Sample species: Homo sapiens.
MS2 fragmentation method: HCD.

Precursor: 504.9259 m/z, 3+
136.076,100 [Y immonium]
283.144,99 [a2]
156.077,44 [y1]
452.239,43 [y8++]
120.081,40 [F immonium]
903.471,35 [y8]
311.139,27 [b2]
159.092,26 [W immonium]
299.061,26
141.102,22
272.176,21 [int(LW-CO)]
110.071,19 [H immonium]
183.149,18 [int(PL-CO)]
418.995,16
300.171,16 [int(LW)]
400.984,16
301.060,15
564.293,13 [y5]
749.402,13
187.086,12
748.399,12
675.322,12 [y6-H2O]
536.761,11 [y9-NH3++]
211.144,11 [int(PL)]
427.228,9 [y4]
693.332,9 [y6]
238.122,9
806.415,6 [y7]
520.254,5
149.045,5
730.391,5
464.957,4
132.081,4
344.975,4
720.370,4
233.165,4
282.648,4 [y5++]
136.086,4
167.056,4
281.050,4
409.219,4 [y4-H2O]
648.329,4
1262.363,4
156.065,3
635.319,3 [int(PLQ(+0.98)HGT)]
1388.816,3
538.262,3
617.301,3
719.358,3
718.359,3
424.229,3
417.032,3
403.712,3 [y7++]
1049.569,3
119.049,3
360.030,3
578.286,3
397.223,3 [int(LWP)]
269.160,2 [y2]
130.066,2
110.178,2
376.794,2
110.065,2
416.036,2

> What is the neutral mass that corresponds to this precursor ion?
A neutral mass of 1511.756 Da follows from (m/z − 1.00728) × 3.

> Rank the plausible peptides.
YFLWPLQ(+0.98)HGTLH
Confidence: 99%

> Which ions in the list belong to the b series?
b2.

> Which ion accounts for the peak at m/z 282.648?
Assignment for m/z 282.648: y5++, i.e. the last 5 residues (HGTLH), charge 2+.

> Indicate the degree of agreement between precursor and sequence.
The mass error is -0.2 ppm, as the calculated m/z is 504.9260.